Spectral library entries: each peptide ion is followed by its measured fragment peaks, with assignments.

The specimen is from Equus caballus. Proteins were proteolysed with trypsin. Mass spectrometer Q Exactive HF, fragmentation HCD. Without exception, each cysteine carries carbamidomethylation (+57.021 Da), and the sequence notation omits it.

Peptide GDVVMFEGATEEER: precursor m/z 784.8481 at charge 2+
159.092 18
175.119 20 y1
182.130 13
187.108 8
199.145 5 internal VV
203.122 10 internal VM-CO
204.081 15
210.125 9
226.120 6
228.149 16
228.181 35
229.118 5
231.117 9 internal VM
232.074 15
244.130 9 a3
261.157 8
272.124 74 b3
275.081 6
279.117 6 internal MF
299.138 15
304.098 9
304.163 13 y2
310.140 6
327.134 10
343.200 12 a4
371.193 29 b4
375.167 7
379.142 5
403.166 14
409.211 7
433.245 5
438.233 9
439.220 10
474.237 5 a5
502.232 9 b5
507.234 5
538.282 5
550.231 5
613.287 5
649.312 5
663.297 16 y5
693.401 6
734.329 15 y6
735.347 6
741.477 6
764.427 6
766.362 5
776.376 5
789.366 12
791.353 73 y7
862.436 10
893.465 8
902.380 7 y8-H2O
918.407 11
920.397 61 y8
1022.505 19
1031.500 15
1067.466 100 y9
1198.505 96 y10
1225.564 5
1226.553 5
1236.610 5
1245.602 7
1297.580 15 y11
P(correct): 0.99

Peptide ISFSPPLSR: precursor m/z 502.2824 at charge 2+
110.071 7
120.081 100 imm(F)
129.102 30
130.065 45
130.086 21
136.076 78
147.113 46
159.092 11
162.092 9
167.055 9
168.077 17
170.059 7
173.128 45 a2
175.119 13 y1
181.097 7
187.108 9
201.123 41 b2
204.134 9
207.113 21
228.155 41
228.187 26
235.108 17
281.048 8
284.161 12
285.174 60 y5(2+)
299.062 29
301.117 8
310.175 24
319.686 9 y6-H2O(2+)
330.179 7 b3-H2O
335.176 20
344.978 6
393.731 7
415.039 15
428.238 8
435.224 6 b4
437.639 8
444.233 7
448.258 17
472.289 20 y4
473.238 8
509.304 7
511.262 7
512.264 14
519.296 34
530.274 8
569.340 92 y5
574.288 18
632.380 30
649.326 6
656.370 61 y6
659.329 27
665.351 7
675.333 14
693.345 12
703.421 26
712.434 16
721.360 10
803.439 66 y7
804.461 40
817.449 7
872.454 7 y8-H2O
890.473 69 y8
891.489 37
P(correct): 0.99

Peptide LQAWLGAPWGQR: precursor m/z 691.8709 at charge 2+
159.092 12 imm(W)
172.109 2 internal QA-CO
173.129 6
175.119 8 y1
183.149 2
187.088 10
187.108 2
200.104 4 internal QA
201.123 2
208.097 4
214.155 3 a2
225.123 10 b2-NH3
228.147 7
228.179 22
229.118 2
230.129 10 internal AW-CO
232.113 2
242.150 60 b2
249.160 2
258.124 33 internal AW
268.167 2
272.176 4
274.187 11
284.140 3 internal PW
296.163 2 b3-NH3
300.167 3
310.212 2
313.187 36 b3
355.236 3
360.201 3 y3
371.207 8 internal AWL
381.255 2
386.181 6 internal QAW
426.270 3
454.247 5
469.230 3
471.270 8 a4
482.242 3 b4-NH3
486.271 6
499.268 10 b4
531.302 2
539.264 4
584.355 3 a5
612.354 4 b5
626.310 11 y5-NH3
643.331 39 y5
714.366 11 y6
715.380 3
740.407 2 b7
754.370 2 y7-NH3
771.245 2
771.390 100 y7
775.484 4
825.444 22
867.456 2 y8-NH3
884.474 60 y8
896.482 9
1011.510 10
1070.554 41 y9
1105.598 2
1124.586 9
1141.591 71 y10
1165.584 2
1252.611 6
P(correct): 0.99